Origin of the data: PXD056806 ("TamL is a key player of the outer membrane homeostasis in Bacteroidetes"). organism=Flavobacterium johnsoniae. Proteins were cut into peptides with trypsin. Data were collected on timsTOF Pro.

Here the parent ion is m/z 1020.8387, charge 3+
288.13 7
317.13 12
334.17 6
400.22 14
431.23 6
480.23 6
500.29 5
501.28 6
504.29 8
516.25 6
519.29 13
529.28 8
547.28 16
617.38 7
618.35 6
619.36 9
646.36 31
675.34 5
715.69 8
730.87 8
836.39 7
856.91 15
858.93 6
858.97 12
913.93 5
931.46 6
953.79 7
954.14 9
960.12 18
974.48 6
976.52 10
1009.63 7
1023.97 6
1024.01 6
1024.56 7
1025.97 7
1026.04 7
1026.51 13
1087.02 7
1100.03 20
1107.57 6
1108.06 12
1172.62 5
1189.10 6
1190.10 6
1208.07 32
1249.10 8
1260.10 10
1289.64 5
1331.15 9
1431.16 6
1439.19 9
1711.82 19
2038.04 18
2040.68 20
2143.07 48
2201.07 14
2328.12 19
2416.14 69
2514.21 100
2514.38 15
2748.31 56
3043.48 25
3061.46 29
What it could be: {"ALQSFVSEFNLINYSTHIYNDTNIEK": "90%"}
Calculated mass: 3059.4876 Da
Share of listed intensity explained: 38%
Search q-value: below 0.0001
Protein's organism: Flavobacterium johnsoniae
Measured neutral mass: 3059.494 Da
Stretches of unproven order: A1-Q3, N10-K26
Assigned peaks: 400.22: b4+, 519.29: a5+, 529.28: b5-H2O+, 547.28: b5+, 646.36: b6+, 1024.01: b18-H2O++, 1026.51: y17++, 1100.03: y18++, 1208.07: y20++, 1249.10: y21-NH3++, 1331.15: y22++, 2328.12: y19+, 2514.21: y21+, 2748.31: y23+